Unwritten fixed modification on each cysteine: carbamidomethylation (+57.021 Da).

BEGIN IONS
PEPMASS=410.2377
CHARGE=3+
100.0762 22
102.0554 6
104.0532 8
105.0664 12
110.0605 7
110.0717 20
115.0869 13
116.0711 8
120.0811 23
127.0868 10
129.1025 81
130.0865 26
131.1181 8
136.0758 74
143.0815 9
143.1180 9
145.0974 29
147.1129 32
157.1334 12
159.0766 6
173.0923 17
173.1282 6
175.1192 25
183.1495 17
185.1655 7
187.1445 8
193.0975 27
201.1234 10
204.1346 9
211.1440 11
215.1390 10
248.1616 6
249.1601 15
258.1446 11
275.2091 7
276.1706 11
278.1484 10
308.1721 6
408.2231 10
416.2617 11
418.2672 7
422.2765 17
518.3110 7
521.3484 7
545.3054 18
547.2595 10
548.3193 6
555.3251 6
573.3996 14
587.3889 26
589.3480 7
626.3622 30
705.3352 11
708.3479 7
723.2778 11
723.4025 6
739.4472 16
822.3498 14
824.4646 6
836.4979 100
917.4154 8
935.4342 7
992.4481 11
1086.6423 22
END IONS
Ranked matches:
* KYLTSDVFKK (secure)
Modified residues: none; Formula: C58H93N13O16; Calculated mass: 1227.6863 Da; Precursor error: +4.0 ppm; Share of listed intensity explained: 28%; Bonds covered: 6 of 9; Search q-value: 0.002; Protein's organism: Trypanosoma brucei; Observed mass: 1227.691 Da
Fragment matches: 120.0811 [imm F] | 129.1025 [y1-H2O] | 130.0865 [y1-NH3] | 136.0758 [imm Y] | 147.1129 [y1] | 275.2091 [y2] | 422.2765 [y3] | 521.3484 [y4] | 708.3479 [b6] | 723.4025 [y6] | 824.4646 [y7]

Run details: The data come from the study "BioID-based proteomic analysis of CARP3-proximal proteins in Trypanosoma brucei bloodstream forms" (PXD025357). The sample was obtained from Trypanosoma brucei. The sample: material: cells; time: bloodstream form. Digestion of the proteins employed trypsin. Measured on Q Exactive. Multiply charged fragments may be listed at their singly charged m/z, since the data were charge-deconvoluted.